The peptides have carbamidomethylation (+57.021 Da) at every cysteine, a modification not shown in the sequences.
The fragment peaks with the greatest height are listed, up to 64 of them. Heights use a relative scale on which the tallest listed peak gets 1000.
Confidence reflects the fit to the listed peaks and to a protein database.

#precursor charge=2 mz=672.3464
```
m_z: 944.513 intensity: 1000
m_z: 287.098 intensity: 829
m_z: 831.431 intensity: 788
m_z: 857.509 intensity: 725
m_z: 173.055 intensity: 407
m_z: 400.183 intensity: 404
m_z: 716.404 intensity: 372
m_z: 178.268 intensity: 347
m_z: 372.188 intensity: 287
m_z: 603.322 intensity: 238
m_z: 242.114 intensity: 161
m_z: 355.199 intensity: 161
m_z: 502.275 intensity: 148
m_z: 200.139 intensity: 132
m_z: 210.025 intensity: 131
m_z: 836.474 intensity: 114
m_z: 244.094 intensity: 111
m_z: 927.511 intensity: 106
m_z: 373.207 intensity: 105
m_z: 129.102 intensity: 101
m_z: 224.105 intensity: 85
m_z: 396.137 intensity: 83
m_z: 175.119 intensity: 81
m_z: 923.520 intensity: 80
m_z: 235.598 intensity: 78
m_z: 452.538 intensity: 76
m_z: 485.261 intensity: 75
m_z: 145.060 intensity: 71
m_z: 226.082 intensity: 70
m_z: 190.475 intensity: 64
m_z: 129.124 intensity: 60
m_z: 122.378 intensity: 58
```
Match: (+43.01)-ENIIDLTNVNR (90%)
Mods: carbamylation on the N-terminus; Calculated mass: 1342.6841 Da; Precursor mass error: -4.3 ppm; Share of listed intensity explained: 61%; Neutral mass: 1342.678 Da; Stretches of unproven order: N8-N10
Marked peaks: 175.12 (y1 +R); 502.28 (y4 +NVN); 603.32 (y5 +T); 716.40 (y6 +L); 831.43 (y7 +D); 944.51 (y8 +I); 173.06 (b1 +(+43.01)-E); 287.10 (b2 +N); 400.18 (b3 +I); 145.06 (a1); 372.19 (a3)

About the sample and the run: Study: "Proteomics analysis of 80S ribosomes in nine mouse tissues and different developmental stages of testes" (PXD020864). The sample was sourced from Mus musculus. Conditions of this sample: material: liver; time: adult; extract: 80S ribosome (monosome) proteins. Cleavage enzyme: trypsin. How were the spectra acquired? On Orbitrap Fusion Lumos, using HCD.